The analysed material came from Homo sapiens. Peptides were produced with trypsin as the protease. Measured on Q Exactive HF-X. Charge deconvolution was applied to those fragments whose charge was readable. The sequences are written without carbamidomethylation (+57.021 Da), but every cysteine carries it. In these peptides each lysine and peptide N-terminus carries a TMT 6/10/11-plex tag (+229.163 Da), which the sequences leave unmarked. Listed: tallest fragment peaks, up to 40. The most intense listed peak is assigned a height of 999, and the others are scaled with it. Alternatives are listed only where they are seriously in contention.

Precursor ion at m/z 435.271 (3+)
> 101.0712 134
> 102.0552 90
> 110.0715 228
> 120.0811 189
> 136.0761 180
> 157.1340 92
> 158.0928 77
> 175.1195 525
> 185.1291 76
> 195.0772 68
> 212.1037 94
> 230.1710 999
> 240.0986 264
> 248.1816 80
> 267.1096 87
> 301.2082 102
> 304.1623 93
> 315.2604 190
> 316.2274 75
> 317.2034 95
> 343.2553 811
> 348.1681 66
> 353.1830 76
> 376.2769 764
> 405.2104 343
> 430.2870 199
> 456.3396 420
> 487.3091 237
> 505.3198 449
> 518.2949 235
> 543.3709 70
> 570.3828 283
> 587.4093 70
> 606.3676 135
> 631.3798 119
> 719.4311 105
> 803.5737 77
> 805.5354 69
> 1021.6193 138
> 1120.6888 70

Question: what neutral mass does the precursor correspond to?
Result 1302.791 Da; calc: (m/z − 1.00728) × 3.

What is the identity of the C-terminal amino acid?
Lysine (K).

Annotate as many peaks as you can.
y1 376.28; y2 505.32; y3 606.37; b1 343.26; b2 456.34; b3 570.38; y2-18 487.31; a1 315.26; immonium Q 101.07; immonium E 102.06; intact tag 230.17

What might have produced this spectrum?
LLNQTEK
Chance of being right: 0.99

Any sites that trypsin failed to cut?
No site was missed.

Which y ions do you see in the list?
y1, y2 and y3.

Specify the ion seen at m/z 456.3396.
The signal at m/z 456.3396 is annotated b2: the first 2 residues (LL), charge 1+.